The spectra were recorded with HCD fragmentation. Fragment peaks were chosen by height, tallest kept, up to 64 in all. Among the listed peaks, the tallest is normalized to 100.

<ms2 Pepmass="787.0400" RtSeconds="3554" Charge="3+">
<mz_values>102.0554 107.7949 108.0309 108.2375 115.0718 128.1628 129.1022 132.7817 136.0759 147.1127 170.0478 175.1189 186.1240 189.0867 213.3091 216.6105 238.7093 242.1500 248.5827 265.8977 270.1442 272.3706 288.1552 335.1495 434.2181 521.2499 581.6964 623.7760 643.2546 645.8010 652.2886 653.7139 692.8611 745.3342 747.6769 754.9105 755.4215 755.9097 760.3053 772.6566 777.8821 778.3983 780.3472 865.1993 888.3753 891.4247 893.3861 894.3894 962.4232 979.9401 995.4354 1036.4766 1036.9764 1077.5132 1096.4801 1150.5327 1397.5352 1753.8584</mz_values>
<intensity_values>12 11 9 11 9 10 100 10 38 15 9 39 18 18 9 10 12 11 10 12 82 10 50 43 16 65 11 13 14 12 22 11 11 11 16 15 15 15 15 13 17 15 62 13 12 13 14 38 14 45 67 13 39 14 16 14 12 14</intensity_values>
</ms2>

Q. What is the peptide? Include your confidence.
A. TSVIC[+57.0215]SDKTGTLTTNQMSVC[+57.0215]R, probability 99%

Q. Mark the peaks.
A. 175.12 -> y1 | 189.09 -> b2 | 270.14 -> b3-H2O | 288.16 -> b3 | 335.15 -> y2 | 434.22 -> y3 | 521.25 -> y4 | 652.29 -> y5 | 780.35 -> y6 | 891.42 -> b8 | 894.39 -> y7 | 979.94 -> y17²⁺ | 995.44 -> y8 | 1036.48 -> y18²⁺ | 1096.48 -> y9 | 1150.53 -> b11

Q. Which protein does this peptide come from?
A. Sarcoplasmic/endoplasmic reticulum calcium ATPase 2 (ATP2A2, P16615), residues 345 to 365; number of other genes with the same peptide: 1.